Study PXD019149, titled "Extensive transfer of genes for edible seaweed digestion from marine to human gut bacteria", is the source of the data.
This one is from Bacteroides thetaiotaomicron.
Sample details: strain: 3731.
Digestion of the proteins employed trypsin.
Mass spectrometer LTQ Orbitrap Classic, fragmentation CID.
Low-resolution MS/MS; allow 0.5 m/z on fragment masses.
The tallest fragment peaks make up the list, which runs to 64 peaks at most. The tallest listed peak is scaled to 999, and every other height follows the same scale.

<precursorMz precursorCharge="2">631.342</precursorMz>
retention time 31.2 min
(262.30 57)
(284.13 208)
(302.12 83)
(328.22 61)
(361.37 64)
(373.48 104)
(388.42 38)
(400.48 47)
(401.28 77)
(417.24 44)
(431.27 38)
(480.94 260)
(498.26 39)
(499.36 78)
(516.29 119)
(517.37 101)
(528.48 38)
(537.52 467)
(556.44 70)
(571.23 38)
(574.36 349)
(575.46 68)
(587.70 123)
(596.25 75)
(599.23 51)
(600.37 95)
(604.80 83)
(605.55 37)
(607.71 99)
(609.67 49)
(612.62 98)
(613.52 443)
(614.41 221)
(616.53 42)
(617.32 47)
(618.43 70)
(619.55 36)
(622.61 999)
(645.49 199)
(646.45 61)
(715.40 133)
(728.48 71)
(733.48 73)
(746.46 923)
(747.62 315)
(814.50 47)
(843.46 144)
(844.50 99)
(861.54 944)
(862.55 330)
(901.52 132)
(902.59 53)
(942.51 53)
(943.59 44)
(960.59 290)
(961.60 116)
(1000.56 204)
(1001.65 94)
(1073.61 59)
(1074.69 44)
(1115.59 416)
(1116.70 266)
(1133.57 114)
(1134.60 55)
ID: STLVDTAGRVDK
Match confidence: secure, 99%
Modifications: none
Formula: C52H92N16O20
Matched intensity: 76%
Bond coverage: 10 of 11
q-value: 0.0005
Precursor neutral mass: 1260.669 Da
Order not fixed by the main ion series: S1-T2
Labelled peaks:
(262.30 57) "y2"
(284.13 208) "b3-H2O"
(302.12 83) "b3"
(328.22 61) "none"
(361.37 64) "y3"
(373.48 104) "none"
(388.42 38) "none"
(400.48 47) "none"
(401.28 77) "b4"
(417.24 44) "none"
(431.27 38) "y8 2+"
(480.94 260) "y9 2+"
(498.26 39) "b5-H2O"
(499.36 78) "y4-H2O"
(516.29 119) "b5"
(517.37 101) "y4"
(528.48 38) "none"
(537.52 467) "y10 2+"
(556.44 70) "y5-H2O"
(571.23 38) "none"
(574.36 349) "y5"
(575.46 68) "y5 M+1"
(587.70 123) "none"
(596.25 75) "none"
(599.23 51) "none"
(600.37 95) "none"
(604.80 83) "none"
(605.55 37) "none"
(607.71 99) "none"
(609.67 49) "none"
(612.62 98) "none"
(613.52 443) "none"
(614.41 221) "none"
(616.53 42) "none"
(617.32 47) "b6"
(618.43 70) "none"
(619.55 36) "none"
(622.61 999) "parent-H2O 2+"
(645.49 199) "y6"
(646.45 61) "y6 M+1"
(715.40 133) "none"
(728.48 71) "y7-H2O"
(733.48 73) "none"
(746.46 923) "y7"
(747.62 315) "y7 M+1"
(814.50 47) "none"
(843.46 144) "y8-H2O"
(844.50 99) "none"
(861.54 944) "y8"
(862.55 330) "y8 M+1"
(901.52 132) "b9"
(902.59 53) "b9 M+1"
(942.51 53) "y9-H2O"
(943.59 44) "none"
(960.59 290) "y9"
(961.60 116) "y9 M+1"
(1000.56 204) "b10"
(1001.65 94) "b10 M+1"
(1073.61 59) "y10"
(1074.69 44) "y10 M+1"
(1115.59 416) "b11"
(1116.70 266) "b11 M+1"
(1133.57 114) "none"
(1134.60 55) "none"